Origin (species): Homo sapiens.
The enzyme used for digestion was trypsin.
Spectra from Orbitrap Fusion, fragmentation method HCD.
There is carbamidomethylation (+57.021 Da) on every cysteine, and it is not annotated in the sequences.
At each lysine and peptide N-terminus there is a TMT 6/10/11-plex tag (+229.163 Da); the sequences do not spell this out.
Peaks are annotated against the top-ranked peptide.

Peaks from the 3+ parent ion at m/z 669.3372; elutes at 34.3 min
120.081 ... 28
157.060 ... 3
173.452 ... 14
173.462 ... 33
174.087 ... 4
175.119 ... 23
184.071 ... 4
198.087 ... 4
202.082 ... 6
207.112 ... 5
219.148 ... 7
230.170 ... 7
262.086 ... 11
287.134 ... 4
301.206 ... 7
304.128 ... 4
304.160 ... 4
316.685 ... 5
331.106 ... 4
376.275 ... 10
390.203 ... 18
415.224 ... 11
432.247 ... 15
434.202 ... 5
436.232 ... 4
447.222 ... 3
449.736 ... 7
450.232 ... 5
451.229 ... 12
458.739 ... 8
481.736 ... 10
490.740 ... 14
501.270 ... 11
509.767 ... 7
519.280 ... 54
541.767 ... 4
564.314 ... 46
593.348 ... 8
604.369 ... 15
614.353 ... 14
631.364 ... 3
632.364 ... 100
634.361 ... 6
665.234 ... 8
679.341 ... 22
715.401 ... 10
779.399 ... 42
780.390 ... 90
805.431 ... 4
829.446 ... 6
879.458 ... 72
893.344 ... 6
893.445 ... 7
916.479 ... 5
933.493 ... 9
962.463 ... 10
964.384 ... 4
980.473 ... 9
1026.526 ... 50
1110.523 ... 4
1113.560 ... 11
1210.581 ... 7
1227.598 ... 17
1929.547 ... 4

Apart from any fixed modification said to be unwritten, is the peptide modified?
Yes. Mods: oxidation on M5.

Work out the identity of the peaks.
120.081 is imm(F), 174.087 is int NS-CO, 175.119 is y1, 184.071 is int NS-H2O, 202.082 is int NS, 230.170 is whole tag, 262.086 is int M[Oxidation]N, 287.134 is y2-NH3, 301.206 is b1, 304.160 is y2, 390.203 is int IFE, 432.247 is b2, 434.202 is y3-NH3, 451.229 is y3, 501.270 is b3-H2O, 519.280 is b3, 564.314 is y4, 604.369 is a4, 614.353 is b4-H2O, 632.364 is b4, 679.341 is y5, 715.401 is b5-CH4SO, 779.399 is b5, 780.390 is y6, 829.446 is b6-CH4SO, 879.458 is y7, 893.445 is b6, 916.479 is b7-CH4SO, 962.463 is b7-H2O, 980.473 is b7, 1026.526 is y8, 1110.523 is b8-NH3, 1113.560 is y9, 1210.581 is y10-NH3, 1227.598 is y10

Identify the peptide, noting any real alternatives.
- AMSIM[Oxidation]NSFVTDIFER (secure, 99%)

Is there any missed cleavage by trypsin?
No.

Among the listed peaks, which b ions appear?
b1, b2, b3, b4, b5, b6 and b7.

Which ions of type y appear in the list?
y1, y2, y3, y4, y5, y6, y7, y8, y9 and y10.